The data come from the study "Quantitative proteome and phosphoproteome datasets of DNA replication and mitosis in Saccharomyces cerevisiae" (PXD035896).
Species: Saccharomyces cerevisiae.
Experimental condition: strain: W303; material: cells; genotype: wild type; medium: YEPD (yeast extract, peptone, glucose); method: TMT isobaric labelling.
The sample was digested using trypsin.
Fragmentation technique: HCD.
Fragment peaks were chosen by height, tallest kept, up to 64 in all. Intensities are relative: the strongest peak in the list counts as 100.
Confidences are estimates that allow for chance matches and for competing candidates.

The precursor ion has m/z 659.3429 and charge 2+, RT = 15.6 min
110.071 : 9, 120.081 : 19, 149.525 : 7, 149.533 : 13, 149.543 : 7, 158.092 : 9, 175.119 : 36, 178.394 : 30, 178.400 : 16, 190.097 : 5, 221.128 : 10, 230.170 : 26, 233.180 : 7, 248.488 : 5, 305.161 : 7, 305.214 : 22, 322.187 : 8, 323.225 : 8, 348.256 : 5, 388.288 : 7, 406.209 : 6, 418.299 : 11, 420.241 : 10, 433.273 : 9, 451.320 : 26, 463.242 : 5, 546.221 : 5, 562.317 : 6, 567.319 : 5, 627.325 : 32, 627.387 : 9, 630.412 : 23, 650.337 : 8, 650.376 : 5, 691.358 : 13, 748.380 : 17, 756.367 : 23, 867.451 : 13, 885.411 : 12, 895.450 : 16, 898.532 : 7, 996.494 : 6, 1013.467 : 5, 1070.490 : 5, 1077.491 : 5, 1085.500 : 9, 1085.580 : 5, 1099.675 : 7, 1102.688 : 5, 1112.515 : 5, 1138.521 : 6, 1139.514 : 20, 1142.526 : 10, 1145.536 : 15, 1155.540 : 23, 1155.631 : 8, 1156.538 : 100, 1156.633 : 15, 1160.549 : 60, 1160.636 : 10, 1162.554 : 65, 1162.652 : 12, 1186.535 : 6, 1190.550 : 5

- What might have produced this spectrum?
  [TMTpro]-QEEGFTFR
Reliability: firm, 99%

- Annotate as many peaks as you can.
    175.12 y1
  322.19 y2
  627.33 y5
  756.37 y6
  885.41 y7
  433.27 b1
  562.32 b2
  691.36 b3
  748.38 b4
  895.45 b5
  996.49 b6
  158.09 y1-NH3
  305.16 y2-NH3
  406.21 y3-NH3
  867.45 a5
  650.34 prec-H2O++
  120.08 immonium F
  305.21 tag ion

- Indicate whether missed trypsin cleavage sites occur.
  Missed cleavages: none.

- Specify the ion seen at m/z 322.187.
  The annotation at m/z 322.187 is y2, which stands for the last 2 residues (FR), charge 1+.